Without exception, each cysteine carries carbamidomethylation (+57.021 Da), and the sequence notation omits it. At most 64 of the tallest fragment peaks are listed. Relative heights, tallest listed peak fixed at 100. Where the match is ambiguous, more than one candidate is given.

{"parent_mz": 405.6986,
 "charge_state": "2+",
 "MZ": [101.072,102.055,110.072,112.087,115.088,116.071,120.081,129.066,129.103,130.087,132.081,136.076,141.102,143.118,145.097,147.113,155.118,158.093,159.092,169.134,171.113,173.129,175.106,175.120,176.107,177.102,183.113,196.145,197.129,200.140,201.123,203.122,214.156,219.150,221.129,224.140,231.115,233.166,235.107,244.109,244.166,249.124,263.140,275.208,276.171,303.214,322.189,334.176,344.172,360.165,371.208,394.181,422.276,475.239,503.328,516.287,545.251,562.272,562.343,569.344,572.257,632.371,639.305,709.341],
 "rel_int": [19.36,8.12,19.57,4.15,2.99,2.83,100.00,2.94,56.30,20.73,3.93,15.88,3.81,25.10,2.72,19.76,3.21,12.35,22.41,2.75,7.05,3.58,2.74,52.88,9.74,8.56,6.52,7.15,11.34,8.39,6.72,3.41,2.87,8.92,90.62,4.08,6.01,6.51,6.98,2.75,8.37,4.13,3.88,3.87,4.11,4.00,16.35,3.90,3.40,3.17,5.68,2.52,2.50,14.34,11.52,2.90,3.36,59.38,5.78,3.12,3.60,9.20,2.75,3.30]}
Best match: TFSGGWR (confidence 98%)
Chemical formula: C37H51N11O10
Mass error: +0.8 ppm
Bond coverage: 4 of 6
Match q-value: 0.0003
Source protein: GCN20 (NCU04051, Q7RZG5)
Protein positions: 364-370
Protein's organism: Neurospora crassa
Residues whose order the peaks leave open: G4-W6
What each peak is:
ion	m/z
Imm-R-NH3	112.087
Imm-F	120.081
y1-NH3	158.093
Imm-W	159.092
y1	175.120
a2	221.129
b2-H2O	231.115
internal FS	235.107
internal GW	244.109
b2	249.124
y2-NH3	344.172
y4	475.239
y5-NH3	545.251
y5	562.272
y6	709.341

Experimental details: Species: Neurospora crassa. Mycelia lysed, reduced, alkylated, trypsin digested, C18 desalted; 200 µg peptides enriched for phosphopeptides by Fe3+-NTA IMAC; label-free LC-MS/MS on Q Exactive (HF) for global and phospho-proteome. Protease: trypsin.